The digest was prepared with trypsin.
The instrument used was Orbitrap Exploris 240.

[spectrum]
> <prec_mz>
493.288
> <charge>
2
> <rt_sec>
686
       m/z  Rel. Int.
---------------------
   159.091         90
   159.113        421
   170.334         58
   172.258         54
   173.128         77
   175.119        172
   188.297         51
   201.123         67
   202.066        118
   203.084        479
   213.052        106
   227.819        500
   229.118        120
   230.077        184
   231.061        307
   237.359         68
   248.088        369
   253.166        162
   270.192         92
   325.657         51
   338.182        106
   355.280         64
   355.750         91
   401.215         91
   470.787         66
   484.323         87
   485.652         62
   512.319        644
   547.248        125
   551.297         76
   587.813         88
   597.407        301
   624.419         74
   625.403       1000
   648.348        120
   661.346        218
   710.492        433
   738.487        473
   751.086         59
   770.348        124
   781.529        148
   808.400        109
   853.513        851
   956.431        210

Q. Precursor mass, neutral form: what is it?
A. First m/z − 1.00728, then × 2: 984.561 Da.

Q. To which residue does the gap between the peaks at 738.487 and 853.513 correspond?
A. Difference 115.026, in line with aspartate (D) (residue mass 115.027).

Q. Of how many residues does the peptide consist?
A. 8 amino acid residues.

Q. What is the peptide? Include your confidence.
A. IRLELLDN, 0.99

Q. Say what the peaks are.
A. b5 625.403, b7 853.513, b4 512.319, b6 738.487, a6 710.492, y2 248.088, y2-NH3 231.061, a5 597.407, y2-H2O 230.077, b2-NH3 253.166, LD internal 229.118, b2 270.192, a4 484.323, LD-CO internal 201.123, a3 355.280

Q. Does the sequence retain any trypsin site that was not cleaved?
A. 1, on the C-terminal side of R2.

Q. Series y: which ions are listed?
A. y2.